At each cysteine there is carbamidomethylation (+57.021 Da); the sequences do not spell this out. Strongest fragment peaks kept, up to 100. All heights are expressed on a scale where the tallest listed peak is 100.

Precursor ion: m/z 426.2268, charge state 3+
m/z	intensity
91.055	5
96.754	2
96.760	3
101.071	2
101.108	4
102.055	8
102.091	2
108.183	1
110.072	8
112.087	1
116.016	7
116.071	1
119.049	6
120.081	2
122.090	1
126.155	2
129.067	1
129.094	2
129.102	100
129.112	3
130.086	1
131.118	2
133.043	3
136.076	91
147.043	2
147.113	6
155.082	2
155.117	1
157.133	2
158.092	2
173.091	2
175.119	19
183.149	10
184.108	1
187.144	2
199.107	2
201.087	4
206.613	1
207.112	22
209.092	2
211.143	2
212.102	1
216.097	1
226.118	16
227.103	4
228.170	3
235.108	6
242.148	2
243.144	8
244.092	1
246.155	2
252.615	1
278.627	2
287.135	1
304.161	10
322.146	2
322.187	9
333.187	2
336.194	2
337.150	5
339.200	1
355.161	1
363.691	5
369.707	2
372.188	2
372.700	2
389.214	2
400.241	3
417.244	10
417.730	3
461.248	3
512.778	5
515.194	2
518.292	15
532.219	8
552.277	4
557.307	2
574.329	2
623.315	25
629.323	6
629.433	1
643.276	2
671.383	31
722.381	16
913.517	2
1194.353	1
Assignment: YAENKPLQSAR
Posterior probability: 0.99
Modified residues: none
Calculated mass: 1275.6571 Da
Error: +1.1 ppm
Intensity explained: 37%
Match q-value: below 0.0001
Fragment matches: {"Q immonium": 101.071, "K immonium": 101.108, "E immonium": 102.055, "R-NH3 immonium": 112.087, "R immonium": 129.112, "Y immonium": 136.076, "y1-NH3": 158.092, "y1": 175.119, "a2": 207.112, "b2": 235.108, "y2": 246.155, "int QSA": 287.135, "y3": 333.187, "y6²⁺": 336.194, "int PLQ": 339.200, "int ENK": 372.188, "y7²⁺": 400.241, "y4": 461.248, "y9-H2O²⁺": 512.778, "y10²⁺": 557.307, "y5": 574.329, "y6": 671.383, "y8": 913.517}

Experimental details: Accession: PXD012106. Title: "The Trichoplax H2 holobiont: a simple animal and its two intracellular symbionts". Sampled organism(s): Trichoplax sp. H2. The proteins were cleaved with trypsin. Acquisition: HCD on Q Exactive.